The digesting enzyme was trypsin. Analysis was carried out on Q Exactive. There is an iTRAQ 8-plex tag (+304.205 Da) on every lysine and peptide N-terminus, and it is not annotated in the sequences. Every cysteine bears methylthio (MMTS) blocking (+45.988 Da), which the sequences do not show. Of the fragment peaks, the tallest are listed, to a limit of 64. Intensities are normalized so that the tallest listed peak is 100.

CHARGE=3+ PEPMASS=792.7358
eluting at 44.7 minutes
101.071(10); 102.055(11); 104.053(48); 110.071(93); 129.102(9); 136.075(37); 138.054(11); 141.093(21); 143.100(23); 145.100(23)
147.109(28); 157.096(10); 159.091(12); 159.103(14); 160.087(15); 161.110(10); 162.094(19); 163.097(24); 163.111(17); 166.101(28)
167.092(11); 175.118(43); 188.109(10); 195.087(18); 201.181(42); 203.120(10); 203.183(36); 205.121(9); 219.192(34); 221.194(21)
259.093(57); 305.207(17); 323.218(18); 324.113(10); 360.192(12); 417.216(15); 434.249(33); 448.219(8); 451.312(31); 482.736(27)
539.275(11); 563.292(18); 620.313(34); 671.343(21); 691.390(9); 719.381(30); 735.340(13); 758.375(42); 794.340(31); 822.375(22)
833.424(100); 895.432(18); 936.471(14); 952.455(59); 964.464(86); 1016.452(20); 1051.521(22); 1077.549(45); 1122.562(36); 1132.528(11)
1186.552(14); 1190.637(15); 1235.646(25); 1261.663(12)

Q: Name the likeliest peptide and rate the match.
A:
#1 EEGVNMIIAVGHSGIQM(+15.99)DR | secure

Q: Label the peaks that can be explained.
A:
- Imm-Q, 101.071
- Imm-E, 102.055
- Imm-M, 104.053
- Imm-H, 110.071
- y1, 175.118
- b1, 434.249
- b2, 563.292
- b3, 620.313
- y6-CH4SO, 671.343
- a4, 691.390
- b4, 719.381
- y6, 735.340
- y7-CH4SO, 758.375
- y7, 822.375
- b5, 833.424
- y8-CH4SO, 895.432
- a6, 936.471
- y9-CH4SO, 952.455
- b6, 964.464
- y9, 1016.452
- y10-CH4SO, 1051.521
- b7, 1077.549
- y11-CH4SO, 1122.562
- y11, 1186.552
- b8, 1190.637
- y12-CH4SO, 1235.646
- b9, 1261.663